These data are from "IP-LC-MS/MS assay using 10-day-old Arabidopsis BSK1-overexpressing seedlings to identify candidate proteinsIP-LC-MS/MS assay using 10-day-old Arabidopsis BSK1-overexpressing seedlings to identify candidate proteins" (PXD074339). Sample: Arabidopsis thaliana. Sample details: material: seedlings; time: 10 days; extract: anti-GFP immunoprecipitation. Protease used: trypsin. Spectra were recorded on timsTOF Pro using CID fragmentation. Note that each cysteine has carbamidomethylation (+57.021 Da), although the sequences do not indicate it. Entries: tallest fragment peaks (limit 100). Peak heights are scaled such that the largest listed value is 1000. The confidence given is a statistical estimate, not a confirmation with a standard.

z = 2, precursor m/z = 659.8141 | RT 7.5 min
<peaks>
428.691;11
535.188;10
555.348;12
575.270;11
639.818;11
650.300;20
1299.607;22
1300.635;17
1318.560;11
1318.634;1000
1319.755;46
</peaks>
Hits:
1. AMSREEQSPAGR [uncertain, 60%]
Precursor neutral mass: 1317.614 Da
Peaks accounted for: 428.691 y8-NH3++, 575.270 b5